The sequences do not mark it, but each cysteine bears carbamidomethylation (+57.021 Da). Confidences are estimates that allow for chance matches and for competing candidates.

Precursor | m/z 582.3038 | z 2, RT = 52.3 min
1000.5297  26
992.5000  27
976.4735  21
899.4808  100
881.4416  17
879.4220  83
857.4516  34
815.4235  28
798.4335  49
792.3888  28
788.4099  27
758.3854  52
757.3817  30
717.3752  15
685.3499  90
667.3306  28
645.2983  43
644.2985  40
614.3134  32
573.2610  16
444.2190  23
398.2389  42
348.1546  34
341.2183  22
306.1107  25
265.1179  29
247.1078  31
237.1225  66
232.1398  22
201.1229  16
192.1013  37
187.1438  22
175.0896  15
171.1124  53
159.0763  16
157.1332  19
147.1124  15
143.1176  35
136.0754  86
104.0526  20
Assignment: YTTLATDGPPK
Reliability: 99%
PTMs: none; Molecular formula: C52H82N12O18; Calculated mass: 1162.5870 Da; Precursor error: +5.2 ppm; Bond coverage: 8 of 10; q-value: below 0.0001; Order not shown by the fragments: T6-D7
Peak labels:
1000.5297  26 y10
992.5000  27 ?
976.4735  21 ?
899.4808  100 y9
881.4416  17 ?
879.4220  83 ?
857.4516  34 ?
815.4235  28 ?
798.4335  49 y8
792.3888  28 ?
788.4099  27 ?
758.3854  52 ?
757.3817  30 ?
717.3752  15 ?
685.3499  90 y7
667.3306  28 ?
645.2983  43 ?
644.2985  40 ?
614.3134  32 y6
573.2610  16 ?
444.2190  23 ?
398.2389  42 y4
348.1546  34 b3-H2O
341.2183  22 y3
306.1107  25 ?
265.1179  29 b2
247.1078  31 b2-H2O
237.1225  66 a2
232.1398  22 ?
201.1229  16 ?
192.1013  37 ?
187.1438  22 ?
175.0896  15 ?
171.1124  53 ?
159.0763  16 ?
157.1332  19 ?
147.1124  15 y1
143.1176  35 ?
136.0754  86 imm Y
104.0526  20 ?
Another precursor seems to contribute: GTM[+15.9949]VLAEPDGR, charge 2, m/z 581.28; its peaks: b2 159.0763, y2 232.1398, b3 306.1107, y4 444.2190, y5 573.2610, y6 644.2985, y7 757.3817

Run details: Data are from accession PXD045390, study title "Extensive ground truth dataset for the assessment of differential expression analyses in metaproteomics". The digest was prepared with trypsin. Instrument: Orbitrap Exploris 480; fragmentation: HCD.